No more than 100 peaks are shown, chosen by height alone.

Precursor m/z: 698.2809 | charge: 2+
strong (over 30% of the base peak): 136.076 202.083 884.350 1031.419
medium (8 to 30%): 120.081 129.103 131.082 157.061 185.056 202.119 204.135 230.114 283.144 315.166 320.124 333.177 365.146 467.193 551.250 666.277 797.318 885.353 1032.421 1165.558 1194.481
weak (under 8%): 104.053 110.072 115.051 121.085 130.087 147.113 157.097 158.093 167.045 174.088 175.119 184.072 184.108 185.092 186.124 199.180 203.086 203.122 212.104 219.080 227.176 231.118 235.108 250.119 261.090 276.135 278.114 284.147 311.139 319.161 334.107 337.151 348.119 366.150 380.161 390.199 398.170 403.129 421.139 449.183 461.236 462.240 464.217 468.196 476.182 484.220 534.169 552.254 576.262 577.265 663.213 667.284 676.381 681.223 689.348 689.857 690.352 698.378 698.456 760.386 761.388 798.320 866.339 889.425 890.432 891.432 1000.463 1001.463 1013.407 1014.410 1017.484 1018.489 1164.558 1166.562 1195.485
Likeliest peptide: SNYFSMDSMEGK (99%)
Formula: C58H86N14O22S2
Source protein: Tripartite motif-containing protein 29 (TRIM29, Q14134)
Neutral mass: 1394.547 Da
Residues whose order the peaks leave open: S1-N2
Peak identities: imm M 104.053, imm F 120.081, imm F M+1 121.085, y1-H2O 129.103, y1-NH3 130.087, imm Y 136.076, y1 147.113, a2 174.088, b2-H2O 184.072, b2-NH3 185.056, y2-H2O 186.124, b2 202.083, b2 M+1 203.086, y2 204.135, internal SM 219.080, internal FS 235.108, internal NY-CO 250.119, internal ME 261.090, internal NY 278.114, internal YF-CO 283.144, internal YF-CO M+1 284.147, internal YF 311.139, y3-H2O 315.166, y3 333.177, internal SMD 334.107, a3 337.151, b3-NH3 348.119, b3 365.146, internal FSM 366.150, internal YFS-H2O 380.161, internal YFS 398.170, internal SMDS 421.139, y4 464.217, y5 551.250, y5 M+1 552.254, y6 666.277, y6 M+1 667.284, y7 797.318, y7 M+1 798.320, y8-H2O 866.339, y8 884.350, y8 M+1 885.353, y9-H2O 1013.407, y9-H2O M+1 1014.410, y9 1031.419, y9 M+1 1032.421, y10 1194.481, y10 M+1 1195.485

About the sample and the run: Organism: Homo sapiens. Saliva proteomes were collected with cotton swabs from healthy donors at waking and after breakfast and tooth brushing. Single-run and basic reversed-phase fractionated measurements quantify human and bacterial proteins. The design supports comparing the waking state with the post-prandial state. Precursors were fragmented using HCD.